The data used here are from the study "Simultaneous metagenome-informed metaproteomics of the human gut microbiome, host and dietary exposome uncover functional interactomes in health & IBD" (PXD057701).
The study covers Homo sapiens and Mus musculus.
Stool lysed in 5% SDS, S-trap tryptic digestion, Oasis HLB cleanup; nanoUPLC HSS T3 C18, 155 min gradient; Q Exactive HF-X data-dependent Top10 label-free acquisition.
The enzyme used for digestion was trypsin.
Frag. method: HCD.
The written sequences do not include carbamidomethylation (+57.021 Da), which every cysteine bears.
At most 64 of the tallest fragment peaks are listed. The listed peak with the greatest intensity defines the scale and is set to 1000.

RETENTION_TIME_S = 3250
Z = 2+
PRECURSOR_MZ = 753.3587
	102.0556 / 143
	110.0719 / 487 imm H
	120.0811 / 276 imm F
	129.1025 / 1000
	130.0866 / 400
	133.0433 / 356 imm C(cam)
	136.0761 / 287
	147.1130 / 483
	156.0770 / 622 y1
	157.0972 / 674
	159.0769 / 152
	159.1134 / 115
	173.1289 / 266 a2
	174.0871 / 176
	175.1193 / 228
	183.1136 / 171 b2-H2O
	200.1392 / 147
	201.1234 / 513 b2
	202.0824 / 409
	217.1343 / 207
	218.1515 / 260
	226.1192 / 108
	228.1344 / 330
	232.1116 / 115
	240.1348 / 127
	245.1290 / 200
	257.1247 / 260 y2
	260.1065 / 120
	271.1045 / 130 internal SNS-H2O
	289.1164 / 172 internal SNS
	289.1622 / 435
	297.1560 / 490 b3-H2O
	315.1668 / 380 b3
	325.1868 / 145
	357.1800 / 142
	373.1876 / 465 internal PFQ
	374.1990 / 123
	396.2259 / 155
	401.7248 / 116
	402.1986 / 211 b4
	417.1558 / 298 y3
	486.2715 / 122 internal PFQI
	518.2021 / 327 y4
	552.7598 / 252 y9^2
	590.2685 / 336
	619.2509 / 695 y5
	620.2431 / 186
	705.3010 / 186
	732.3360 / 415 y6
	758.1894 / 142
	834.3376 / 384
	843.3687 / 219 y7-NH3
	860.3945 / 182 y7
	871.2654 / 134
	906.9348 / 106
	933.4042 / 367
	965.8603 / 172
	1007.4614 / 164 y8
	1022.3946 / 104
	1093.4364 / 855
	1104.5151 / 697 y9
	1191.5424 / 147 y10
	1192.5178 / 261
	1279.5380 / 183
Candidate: ISNSPFQITTCTH, confident
PTMs: only the fixed ones
Mass error: +3.2 ppm
Share of listed intensity explained: 45%
Organism: Mus musculus
Specificity: one end was not made by the enzyme
Residues the ladder does not order: I1-S2